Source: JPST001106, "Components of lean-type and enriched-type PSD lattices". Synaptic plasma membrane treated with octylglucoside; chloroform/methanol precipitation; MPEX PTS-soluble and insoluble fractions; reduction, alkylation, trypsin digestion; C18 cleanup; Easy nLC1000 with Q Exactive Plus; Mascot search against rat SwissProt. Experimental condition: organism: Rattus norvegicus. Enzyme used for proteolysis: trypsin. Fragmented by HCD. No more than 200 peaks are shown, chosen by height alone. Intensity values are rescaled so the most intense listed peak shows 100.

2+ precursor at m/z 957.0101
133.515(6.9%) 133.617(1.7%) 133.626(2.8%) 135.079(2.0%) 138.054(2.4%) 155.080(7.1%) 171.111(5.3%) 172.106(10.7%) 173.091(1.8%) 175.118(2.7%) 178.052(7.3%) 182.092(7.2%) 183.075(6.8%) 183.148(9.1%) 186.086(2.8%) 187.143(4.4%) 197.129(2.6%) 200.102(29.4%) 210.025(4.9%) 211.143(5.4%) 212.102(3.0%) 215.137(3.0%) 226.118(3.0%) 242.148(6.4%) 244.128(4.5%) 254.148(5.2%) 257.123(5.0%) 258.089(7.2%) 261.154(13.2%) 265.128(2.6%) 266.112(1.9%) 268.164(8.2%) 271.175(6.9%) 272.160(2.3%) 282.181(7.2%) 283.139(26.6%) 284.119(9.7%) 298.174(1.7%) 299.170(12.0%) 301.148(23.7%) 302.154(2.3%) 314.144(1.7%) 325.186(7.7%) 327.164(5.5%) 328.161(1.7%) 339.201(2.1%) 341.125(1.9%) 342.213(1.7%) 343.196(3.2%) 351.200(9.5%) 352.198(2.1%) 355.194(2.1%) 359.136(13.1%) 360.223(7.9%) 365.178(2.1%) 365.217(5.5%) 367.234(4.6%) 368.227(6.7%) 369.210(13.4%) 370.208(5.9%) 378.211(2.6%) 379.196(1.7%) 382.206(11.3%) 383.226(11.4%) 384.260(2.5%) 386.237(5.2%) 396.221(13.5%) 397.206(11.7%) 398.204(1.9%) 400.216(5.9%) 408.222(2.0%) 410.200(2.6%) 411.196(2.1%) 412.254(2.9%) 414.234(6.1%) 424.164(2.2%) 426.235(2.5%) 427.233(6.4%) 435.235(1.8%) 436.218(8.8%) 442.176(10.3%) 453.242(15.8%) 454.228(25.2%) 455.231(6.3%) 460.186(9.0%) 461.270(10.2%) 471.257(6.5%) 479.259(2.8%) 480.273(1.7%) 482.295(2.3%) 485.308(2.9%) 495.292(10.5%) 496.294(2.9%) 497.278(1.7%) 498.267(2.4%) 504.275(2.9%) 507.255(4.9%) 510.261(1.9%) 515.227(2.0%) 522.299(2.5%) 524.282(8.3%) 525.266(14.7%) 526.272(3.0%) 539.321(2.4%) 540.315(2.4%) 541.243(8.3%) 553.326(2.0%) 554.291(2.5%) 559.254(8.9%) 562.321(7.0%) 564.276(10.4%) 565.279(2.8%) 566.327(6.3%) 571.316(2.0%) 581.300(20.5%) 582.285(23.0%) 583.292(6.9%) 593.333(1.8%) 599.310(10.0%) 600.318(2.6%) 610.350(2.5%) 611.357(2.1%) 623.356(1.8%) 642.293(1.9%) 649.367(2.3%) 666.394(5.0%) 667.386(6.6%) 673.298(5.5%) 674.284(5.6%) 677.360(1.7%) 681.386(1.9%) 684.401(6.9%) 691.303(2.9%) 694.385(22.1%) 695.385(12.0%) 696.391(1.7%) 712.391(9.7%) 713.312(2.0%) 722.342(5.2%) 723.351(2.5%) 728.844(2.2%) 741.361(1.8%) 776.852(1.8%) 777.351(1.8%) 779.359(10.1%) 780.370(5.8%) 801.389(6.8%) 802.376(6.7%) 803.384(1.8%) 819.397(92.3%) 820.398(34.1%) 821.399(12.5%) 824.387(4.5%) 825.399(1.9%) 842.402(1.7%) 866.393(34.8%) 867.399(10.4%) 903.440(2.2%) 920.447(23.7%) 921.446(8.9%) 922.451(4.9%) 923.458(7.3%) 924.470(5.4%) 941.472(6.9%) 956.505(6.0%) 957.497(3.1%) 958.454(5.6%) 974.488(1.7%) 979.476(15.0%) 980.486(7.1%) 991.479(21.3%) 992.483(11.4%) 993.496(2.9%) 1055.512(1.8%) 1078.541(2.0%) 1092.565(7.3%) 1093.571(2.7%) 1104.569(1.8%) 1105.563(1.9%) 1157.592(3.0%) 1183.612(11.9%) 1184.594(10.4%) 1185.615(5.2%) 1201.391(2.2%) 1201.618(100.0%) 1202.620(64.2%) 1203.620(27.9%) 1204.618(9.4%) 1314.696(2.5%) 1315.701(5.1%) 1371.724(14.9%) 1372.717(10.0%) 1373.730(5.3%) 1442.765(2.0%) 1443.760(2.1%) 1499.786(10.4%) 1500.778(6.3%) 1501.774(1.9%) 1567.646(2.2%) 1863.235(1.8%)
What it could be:
1. QATLGAGLPIATPC[Carbamidomethyl]TTVNK (confident)
Calculated monoisotopic mass: 1912.0088 Da
Precursor mass error: -1.6 ppm
Matched intensity: 69%
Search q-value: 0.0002
Neutral mass: 1912.006 Da
Stretches of unproven order: Q1-A2, N18-K19
Ions assigned: 261.15 (y(2)) | 360.22 (y(3)) | 461.27 (y(4)) | 562.32 (y(5)) | 722.34 (y(6)) | 819.40 (y(7)) | 920.45 (y(8)) | 991.48 (y(9)) | 1104.57 (y(10)) | 1201.62 (y(11)) | 1314.70 (y(12)) | 1371.72 (y(13)) | 1442.77 (y(14)) | 1499.79 (y(15)) | 200.10 (b(2)) | 301.15 (b(3)) | 414.23 (b(4)) | 471.26 (b(5)) | 599.31 (b(7)) | 712.39 (b(8)) | 244.13 (y(2)-17) | 342.21 (y(3)-18) | 343.20 (y(3)-17) | 801.39 (y(7)-18) | 802.38 (y(7)-17) | 1183.61 (y(11)-18) | 1184.59 (y(11)-17) | 677.36 (y(13)-18^2+) | 182.09 (b(2)-18) | 183.08 (b(2)-17) | 283.14 (b(3)-18) | 284.12 (b(3)-17) | 396.22 (b(4)-18) | 397.21 (b(4)-17) | 453.24 (b(5)-18) | 454.23 (b(5)-17) | 524.28 (b(6)-18) | 525.27 (b(6)-17) | 581.30 (b(7)-18) | 582.29 (b(7)-17) | 694.39 (b(8)-18) | 172.11 (a(2)) | 386.24 (a(4)) | 571.32 (a(7)) | 684.40 (a(8)) | 155.08 (int AT-18) | 171.11 (int LG) | 173.09 (int AT) | 183.15 (int LP-28) | 186.09 (int GAG) | 187.14 (int TL-28) | 197.13 (int TL-18) | 211.14 (int LP) | 215.14 (int TL) | 242.15 (int LGA) | 254.15 (int TLG-18) | 258.09 (int PC[Carbamidomethyl]) | 268.16 (int GLP) | 272.16 (int TLG) | 282.18 (int PIA) | 299.17 (int LGAG) | 339.20 (int AGLP) | 341.13 (int TPC[Carbamidomethyl]-18) | 359.14 (int TPC[Carbamidomethyl]) | 383.23 (int PIAT) | 460.19 (int TPC[Carbamidomethyl]T) | 559.25 (int PC[Carbamidomethyl]TTV) | 673.30 (int PC[Carbamidomethyl]TTVN) | 302.15 (b(3) M+1) | 455.23 (b(5)-17 M+1) | 526.27 (b(6)-17 M+1) | 583.29 (b(7)-17 M+1) | 600.32 (b(7) M+1) | 695.39 (b(8)-18 M+1) | 696.39 (b(8)-18 M+2) | 723.35 (y(6) M+1) | 803.38 (y(7)-17 M+1) | 820.40 (y(7) M+1) | 821.40 (y(7) M+2) | 921.45 (y(8) M+1) | 922.45 (y(8) M+2) | 992.48 (y(9) M+1) | 1105.56 (y(10) M+1) | 1202.62 (y(11) M+1) | 1203.62 (y(11) M+2) | 1204.62 (y(11) M+3) | 1372.72 (y(13) M+1) | 1373.73 (y(13) M+2) | 1443.76 (y(14) M+1) | 1500.78 (y(15) M+1) | 1501.77 (y(15) M+2)